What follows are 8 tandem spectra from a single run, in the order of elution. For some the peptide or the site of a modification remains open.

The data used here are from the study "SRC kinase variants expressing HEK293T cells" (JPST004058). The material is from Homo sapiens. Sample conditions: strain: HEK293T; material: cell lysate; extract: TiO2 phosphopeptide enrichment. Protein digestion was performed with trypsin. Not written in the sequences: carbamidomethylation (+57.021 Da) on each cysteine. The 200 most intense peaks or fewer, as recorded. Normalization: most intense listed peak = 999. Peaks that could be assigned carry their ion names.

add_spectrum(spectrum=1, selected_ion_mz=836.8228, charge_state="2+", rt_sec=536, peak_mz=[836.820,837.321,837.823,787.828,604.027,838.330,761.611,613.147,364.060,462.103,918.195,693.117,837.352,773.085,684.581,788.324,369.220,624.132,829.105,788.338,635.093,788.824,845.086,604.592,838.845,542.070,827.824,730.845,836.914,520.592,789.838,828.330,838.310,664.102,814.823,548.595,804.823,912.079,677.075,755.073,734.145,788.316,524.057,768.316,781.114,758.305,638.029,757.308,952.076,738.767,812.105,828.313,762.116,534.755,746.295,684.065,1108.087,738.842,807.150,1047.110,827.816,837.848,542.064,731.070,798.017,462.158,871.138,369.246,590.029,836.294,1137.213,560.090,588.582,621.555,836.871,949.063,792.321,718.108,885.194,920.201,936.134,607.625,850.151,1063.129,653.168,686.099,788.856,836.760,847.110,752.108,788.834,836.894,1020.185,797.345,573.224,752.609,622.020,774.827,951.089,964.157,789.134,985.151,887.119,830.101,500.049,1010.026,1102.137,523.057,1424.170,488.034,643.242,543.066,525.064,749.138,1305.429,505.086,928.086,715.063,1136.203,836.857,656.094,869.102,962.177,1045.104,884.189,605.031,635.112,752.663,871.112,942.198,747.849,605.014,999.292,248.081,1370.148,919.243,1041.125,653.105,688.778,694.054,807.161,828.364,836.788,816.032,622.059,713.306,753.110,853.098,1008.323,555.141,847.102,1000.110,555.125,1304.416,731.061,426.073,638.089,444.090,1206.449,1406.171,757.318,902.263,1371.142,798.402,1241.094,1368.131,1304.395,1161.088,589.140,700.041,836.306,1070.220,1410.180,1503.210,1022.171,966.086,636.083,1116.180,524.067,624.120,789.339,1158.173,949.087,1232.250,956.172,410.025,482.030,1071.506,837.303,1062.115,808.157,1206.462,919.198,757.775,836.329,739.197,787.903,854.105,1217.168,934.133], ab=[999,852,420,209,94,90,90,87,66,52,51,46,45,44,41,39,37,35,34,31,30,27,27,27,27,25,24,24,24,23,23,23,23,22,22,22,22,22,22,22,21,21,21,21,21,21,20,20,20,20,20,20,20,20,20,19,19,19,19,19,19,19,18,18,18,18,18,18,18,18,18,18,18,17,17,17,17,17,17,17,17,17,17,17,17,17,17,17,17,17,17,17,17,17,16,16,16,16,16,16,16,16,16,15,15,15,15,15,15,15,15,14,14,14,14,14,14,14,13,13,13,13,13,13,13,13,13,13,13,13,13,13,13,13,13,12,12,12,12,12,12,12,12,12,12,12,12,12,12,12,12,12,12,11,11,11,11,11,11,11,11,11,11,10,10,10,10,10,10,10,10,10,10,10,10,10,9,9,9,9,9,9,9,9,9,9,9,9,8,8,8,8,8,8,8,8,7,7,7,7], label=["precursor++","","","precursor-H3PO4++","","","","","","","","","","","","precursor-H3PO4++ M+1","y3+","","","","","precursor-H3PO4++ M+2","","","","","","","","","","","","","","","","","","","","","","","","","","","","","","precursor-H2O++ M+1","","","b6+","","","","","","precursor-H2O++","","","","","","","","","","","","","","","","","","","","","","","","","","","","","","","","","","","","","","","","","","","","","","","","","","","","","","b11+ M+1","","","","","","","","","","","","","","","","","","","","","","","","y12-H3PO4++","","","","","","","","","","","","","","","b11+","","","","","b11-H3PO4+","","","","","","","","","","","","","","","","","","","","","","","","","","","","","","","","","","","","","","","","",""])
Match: TPSRHS[Phospho]CSGSS[Phospho]PPR (0.15); else TPS[Phospho]RHSCSGSS[Phospho]PPR (0.10); else T[Phospho]PSRHSCSGSS[Phospho]PPR (0.10); else another sequence or form (0.65)
The fragments leave the site open.

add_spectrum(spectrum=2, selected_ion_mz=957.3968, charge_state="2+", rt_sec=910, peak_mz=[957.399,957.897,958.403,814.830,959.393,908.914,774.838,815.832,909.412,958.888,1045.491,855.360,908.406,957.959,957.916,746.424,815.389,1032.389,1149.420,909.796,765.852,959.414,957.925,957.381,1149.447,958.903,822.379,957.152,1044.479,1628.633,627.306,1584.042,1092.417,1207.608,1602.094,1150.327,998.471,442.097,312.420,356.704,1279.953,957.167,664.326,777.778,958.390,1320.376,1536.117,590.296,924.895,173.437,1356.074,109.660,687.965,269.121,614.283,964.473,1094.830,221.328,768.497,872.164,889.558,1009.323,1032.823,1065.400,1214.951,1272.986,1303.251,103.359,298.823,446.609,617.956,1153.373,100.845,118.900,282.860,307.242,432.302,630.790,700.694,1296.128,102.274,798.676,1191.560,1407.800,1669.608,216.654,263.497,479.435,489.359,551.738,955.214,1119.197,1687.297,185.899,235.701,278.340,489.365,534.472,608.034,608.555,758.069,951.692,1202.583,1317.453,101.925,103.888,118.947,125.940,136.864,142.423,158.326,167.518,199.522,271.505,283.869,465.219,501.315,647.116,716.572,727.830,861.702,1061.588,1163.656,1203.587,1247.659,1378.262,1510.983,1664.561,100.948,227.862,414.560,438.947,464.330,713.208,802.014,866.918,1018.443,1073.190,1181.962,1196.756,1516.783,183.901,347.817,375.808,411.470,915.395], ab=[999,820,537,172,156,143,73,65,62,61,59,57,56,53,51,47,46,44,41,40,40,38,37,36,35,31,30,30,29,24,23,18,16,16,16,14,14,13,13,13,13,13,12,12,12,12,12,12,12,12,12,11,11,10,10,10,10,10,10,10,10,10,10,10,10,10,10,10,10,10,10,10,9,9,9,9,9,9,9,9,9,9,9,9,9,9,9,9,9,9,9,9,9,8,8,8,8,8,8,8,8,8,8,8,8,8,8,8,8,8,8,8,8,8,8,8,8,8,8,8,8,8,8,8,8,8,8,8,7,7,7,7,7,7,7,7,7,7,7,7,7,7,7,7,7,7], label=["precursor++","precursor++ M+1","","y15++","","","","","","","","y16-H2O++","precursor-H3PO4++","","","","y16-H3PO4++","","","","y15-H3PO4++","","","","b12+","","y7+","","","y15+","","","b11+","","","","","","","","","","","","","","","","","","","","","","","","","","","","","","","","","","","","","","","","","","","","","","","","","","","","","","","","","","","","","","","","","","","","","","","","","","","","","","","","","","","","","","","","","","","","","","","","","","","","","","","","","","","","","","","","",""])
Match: GEVPGGSAHY[Phospho]GGPS[Phospho]PEKK (0.55); else another sequence or form (0.45)

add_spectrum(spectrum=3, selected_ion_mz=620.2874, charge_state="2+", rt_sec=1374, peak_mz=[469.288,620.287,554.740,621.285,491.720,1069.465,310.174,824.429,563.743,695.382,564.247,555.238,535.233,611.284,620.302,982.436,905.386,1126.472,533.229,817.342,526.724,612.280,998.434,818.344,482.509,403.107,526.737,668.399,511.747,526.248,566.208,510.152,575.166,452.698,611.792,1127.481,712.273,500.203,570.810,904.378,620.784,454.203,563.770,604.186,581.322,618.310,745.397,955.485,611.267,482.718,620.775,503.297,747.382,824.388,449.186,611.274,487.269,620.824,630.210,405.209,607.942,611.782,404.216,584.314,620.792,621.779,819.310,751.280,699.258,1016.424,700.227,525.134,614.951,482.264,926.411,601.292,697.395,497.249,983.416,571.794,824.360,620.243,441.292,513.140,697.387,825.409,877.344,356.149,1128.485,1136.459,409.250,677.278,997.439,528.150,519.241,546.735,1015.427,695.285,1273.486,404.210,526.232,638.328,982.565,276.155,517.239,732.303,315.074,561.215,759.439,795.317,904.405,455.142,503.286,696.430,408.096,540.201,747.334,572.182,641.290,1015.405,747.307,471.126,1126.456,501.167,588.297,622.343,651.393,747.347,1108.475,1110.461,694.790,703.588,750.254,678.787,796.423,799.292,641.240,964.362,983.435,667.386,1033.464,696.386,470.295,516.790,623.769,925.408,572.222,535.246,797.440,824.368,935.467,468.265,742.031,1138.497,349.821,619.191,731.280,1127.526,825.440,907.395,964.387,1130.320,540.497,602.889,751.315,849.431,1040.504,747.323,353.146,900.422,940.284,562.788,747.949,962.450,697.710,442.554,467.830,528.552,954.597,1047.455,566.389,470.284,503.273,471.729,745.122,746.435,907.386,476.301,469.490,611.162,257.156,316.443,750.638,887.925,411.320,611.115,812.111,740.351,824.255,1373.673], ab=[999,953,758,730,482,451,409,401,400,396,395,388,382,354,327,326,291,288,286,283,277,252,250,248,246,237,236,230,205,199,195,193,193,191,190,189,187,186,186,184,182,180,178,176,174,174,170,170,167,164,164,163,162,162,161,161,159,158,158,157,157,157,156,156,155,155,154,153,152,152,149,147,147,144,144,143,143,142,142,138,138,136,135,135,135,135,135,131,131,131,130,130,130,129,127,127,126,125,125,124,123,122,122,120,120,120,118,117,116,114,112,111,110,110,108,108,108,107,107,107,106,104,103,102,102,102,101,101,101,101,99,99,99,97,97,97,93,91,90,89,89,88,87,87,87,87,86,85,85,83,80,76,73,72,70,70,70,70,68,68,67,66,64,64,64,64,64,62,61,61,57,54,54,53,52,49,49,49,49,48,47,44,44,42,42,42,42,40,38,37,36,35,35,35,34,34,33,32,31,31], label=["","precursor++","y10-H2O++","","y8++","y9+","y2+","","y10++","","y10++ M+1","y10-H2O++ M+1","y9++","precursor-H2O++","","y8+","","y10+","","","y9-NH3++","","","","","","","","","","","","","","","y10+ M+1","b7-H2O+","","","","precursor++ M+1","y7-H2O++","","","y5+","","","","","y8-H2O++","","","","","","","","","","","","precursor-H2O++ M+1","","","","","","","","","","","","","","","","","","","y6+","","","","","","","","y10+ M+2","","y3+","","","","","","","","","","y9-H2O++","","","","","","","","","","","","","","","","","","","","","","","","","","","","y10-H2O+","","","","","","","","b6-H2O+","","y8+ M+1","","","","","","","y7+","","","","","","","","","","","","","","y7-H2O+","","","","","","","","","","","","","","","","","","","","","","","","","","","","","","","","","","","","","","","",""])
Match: LGSGTY[Phospho]ATVYK (0.98)
Modified residues: phosphorylation on Y6
Formula: C53H83N12O20P
Intensity explained: 27%
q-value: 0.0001

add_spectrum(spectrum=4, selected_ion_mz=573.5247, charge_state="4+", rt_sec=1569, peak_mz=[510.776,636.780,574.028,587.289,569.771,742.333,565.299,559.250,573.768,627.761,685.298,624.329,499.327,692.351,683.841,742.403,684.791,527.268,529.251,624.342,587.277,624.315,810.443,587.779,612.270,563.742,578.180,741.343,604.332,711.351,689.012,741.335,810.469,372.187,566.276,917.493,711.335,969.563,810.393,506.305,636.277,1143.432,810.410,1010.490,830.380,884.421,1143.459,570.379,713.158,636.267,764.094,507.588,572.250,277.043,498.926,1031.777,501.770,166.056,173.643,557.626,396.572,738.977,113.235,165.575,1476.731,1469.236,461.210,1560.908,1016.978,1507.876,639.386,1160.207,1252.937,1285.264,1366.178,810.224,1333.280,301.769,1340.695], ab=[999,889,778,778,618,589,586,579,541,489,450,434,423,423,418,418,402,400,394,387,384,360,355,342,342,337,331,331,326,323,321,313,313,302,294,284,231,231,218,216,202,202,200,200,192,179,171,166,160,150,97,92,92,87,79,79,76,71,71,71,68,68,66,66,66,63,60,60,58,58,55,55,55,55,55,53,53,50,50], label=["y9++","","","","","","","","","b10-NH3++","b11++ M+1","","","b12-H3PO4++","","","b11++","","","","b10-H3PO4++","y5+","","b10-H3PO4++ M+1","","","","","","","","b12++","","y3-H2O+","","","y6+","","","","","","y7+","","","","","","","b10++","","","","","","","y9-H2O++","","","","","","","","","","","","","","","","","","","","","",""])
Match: KSES[Phospho]PFRETEPLVSPHQDK (0.65); else KS[Phospho]ESPFRETEPLVSPHQDK (0.20); else another sequence or form (0.15)
The fragments leave the site open.

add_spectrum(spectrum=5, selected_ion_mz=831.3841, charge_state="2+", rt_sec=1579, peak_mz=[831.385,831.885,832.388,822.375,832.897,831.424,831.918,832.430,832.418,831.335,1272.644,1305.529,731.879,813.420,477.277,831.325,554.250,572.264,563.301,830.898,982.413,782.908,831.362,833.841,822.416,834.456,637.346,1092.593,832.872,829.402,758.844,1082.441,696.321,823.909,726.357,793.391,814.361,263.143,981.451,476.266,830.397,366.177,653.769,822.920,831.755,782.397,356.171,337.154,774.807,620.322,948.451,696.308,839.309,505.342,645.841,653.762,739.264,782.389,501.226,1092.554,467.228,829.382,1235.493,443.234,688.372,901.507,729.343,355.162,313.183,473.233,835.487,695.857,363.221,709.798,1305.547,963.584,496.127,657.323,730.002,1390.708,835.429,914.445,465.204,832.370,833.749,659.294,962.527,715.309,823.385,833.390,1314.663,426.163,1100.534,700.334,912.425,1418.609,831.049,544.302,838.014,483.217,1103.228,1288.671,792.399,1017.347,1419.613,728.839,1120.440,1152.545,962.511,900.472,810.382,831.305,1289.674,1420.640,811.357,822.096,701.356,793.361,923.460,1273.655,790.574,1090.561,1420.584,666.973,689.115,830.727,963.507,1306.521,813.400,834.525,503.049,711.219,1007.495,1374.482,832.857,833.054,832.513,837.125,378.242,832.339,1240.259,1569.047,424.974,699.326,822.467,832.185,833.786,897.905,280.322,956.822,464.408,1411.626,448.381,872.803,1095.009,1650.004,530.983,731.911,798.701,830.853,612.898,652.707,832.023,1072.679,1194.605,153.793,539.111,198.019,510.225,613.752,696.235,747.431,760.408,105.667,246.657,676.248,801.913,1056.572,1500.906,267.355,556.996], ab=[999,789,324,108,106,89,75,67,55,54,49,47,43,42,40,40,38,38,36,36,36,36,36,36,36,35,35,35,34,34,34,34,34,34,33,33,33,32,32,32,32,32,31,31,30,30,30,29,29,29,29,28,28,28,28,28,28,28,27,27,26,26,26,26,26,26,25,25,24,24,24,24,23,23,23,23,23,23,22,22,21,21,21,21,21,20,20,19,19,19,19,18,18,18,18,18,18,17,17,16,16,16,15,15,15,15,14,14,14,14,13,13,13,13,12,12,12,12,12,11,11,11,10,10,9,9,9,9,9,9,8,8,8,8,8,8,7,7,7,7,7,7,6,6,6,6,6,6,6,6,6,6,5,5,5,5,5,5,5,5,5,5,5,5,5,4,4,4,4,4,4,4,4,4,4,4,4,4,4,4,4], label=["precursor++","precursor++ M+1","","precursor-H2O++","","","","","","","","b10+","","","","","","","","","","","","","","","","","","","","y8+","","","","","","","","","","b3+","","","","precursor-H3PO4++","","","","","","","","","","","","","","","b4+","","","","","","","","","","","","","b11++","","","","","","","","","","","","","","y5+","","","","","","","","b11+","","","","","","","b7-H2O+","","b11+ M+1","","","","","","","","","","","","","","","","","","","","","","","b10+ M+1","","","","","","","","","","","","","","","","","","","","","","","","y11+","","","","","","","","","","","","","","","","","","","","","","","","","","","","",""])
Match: HLDTLTEHY[Phospho]DIPK (0.85); else another sequence or form (0.15)
Modified residues: phosphorylation on Y9
Formula: C71H109N18O26P
Intensity explained: 37%
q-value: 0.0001

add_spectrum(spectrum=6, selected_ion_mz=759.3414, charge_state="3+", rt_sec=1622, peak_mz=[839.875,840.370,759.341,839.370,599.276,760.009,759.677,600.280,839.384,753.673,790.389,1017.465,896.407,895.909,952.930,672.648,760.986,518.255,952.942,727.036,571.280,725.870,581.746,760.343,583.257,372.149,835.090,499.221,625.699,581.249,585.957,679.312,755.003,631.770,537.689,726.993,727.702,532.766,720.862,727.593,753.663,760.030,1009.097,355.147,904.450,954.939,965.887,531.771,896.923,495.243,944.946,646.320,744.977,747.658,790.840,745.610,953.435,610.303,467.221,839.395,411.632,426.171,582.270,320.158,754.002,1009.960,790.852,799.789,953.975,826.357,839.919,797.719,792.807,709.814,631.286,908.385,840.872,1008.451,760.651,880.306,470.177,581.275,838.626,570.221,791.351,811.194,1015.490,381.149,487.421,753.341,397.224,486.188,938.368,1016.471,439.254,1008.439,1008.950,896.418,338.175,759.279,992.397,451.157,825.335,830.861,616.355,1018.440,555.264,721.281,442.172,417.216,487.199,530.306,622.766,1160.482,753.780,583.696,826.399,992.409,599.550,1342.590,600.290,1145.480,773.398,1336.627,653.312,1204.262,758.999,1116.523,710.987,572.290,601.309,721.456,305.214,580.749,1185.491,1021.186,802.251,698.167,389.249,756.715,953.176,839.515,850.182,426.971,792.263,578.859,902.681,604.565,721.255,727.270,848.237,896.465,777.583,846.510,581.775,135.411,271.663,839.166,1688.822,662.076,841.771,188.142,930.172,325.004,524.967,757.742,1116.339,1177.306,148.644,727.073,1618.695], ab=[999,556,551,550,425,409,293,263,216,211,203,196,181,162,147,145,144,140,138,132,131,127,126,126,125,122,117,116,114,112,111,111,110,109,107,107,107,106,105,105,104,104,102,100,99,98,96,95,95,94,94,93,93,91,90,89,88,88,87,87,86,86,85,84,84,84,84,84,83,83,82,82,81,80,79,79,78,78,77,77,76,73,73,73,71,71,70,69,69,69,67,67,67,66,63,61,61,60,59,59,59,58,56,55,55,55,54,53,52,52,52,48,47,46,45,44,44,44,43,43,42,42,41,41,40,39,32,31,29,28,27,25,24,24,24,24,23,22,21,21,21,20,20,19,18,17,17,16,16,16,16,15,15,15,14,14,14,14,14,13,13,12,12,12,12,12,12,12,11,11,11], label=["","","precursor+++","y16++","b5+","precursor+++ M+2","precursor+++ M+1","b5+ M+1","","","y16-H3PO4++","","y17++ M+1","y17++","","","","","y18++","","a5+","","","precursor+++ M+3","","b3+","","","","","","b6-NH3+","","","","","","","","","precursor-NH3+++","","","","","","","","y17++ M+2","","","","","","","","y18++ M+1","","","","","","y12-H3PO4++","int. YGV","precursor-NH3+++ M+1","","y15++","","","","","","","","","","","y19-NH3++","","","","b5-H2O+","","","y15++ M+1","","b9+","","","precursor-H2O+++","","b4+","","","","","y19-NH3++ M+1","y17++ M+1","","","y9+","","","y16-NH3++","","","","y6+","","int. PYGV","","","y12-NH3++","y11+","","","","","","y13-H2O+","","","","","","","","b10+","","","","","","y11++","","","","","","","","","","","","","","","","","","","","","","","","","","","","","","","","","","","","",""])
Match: DQQNLPYGVTPASPSGHS[Phospho]QGR (0.60); else DQQNLPYGVTPAS[Phospho]PSGHSQGR (0.20); else DQQNLPYGVTPASPS[Phospho]GHSQGR (0.15)
The fragments leave the site open.

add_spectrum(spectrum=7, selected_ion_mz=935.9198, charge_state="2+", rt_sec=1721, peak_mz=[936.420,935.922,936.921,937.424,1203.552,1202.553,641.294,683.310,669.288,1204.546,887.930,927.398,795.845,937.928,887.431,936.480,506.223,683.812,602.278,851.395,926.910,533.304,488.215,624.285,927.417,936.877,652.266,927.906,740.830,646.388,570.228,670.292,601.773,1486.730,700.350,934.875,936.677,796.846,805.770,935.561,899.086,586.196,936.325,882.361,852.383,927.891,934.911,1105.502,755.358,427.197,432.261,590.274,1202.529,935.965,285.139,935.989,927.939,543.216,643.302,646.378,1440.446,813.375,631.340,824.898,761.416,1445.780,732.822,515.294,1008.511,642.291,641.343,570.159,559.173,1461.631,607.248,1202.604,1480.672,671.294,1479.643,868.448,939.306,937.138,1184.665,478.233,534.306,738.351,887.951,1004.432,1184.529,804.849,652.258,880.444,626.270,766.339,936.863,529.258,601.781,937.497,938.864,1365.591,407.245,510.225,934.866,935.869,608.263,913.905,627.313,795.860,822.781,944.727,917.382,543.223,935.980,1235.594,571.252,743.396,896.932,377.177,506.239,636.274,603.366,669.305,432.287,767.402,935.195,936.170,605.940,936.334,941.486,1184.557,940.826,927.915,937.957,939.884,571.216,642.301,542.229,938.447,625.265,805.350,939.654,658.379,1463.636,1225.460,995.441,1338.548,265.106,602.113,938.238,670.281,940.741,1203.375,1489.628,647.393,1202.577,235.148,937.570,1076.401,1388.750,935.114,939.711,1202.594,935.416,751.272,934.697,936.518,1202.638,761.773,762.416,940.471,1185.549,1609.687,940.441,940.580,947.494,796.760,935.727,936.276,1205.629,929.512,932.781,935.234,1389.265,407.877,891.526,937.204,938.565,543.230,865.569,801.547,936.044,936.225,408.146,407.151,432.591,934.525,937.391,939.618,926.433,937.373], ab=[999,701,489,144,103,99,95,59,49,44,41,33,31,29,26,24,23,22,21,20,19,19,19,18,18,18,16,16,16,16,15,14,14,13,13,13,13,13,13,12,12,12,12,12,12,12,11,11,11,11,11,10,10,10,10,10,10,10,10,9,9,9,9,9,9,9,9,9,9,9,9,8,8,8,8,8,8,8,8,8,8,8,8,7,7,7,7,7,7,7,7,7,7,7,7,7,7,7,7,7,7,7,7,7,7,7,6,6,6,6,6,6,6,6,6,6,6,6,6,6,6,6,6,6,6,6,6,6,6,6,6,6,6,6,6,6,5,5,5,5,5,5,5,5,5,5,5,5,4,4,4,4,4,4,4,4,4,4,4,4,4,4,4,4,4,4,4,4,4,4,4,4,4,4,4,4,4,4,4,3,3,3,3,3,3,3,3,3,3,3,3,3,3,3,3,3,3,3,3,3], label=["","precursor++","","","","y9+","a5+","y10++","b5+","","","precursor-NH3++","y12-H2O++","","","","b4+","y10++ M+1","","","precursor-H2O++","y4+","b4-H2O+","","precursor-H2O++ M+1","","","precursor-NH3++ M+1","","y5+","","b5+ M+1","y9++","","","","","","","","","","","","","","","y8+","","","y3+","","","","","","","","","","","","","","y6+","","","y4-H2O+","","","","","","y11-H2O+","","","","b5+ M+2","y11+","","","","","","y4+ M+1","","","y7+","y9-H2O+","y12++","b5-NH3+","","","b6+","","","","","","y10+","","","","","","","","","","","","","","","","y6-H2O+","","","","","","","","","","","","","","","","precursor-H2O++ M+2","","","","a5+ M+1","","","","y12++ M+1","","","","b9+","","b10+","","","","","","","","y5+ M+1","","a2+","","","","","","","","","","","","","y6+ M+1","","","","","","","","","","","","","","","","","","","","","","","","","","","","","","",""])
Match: VYENYPTY[Phospho]DLTERK (0.99)
Modified residues: phosphorylation on Y8
Formula: C81H120N19O30P
Intensity explained: 32%
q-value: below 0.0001

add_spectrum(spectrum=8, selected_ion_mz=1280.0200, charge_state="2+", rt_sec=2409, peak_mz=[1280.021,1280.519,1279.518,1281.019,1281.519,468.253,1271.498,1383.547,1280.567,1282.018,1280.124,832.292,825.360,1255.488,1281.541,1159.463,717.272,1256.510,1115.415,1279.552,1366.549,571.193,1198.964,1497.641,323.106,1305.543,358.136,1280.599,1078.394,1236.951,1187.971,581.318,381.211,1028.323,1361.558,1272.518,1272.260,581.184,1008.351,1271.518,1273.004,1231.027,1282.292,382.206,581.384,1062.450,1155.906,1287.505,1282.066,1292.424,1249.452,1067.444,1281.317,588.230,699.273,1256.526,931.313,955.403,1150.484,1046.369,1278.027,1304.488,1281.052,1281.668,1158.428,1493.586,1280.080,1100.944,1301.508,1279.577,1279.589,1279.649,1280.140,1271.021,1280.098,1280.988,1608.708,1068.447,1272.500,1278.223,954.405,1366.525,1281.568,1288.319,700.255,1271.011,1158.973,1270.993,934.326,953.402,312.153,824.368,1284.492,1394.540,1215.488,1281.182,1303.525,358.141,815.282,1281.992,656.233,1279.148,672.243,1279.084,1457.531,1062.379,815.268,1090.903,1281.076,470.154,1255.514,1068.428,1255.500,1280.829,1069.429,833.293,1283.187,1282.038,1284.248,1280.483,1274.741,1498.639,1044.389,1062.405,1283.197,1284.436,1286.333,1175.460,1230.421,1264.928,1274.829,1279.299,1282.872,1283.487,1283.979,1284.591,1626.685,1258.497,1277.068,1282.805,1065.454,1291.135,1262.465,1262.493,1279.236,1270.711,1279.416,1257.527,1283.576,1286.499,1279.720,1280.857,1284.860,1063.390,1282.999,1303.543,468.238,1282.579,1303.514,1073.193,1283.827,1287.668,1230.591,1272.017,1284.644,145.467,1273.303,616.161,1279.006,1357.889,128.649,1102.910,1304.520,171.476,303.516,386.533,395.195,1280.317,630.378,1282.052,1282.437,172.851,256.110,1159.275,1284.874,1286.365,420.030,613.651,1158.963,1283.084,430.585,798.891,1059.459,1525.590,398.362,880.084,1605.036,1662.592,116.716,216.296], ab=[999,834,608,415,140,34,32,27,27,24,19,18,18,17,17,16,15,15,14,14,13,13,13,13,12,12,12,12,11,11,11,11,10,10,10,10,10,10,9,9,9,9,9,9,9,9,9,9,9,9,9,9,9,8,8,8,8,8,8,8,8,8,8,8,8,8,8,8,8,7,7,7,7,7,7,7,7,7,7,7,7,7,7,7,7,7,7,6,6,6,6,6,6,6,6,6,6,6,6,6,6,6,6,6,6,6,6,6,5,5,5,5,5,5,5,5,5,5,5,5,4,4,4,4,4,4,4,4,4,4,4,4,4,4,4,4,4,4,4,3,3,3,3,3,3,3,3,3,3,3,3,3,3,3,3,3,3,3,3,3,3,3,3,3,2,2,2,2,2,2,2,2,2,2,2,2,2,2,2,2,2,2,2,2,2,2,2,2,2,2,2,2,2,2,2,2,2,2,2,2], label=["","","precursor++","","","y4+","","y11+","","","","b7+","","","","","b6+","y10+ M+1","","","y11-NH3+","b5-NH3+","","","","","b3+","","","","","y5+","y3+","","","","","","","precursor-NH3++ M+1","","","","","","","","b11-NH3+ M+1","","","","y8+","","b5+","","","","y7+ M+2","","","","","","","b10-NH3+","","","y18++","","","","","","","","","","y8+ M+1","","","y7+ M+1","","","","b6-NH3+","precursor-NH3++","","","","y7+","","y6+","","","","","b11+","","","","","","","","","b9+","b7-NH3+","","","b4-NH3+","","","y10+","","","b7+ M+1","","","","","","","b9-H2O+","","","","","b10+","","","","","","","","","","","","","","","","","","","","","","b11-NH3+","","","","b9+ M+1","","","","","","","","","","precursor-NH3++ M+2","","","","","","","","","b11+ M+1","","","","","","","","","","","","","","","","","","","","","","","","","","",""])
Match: NQDETEDTELQGMNEY[Phospho]LSSFK with an M+1 precursor (0.90)
Modified residues: phosphorylation on Y16
Formula: C103H157N26O46PS
Intensity explained: 22%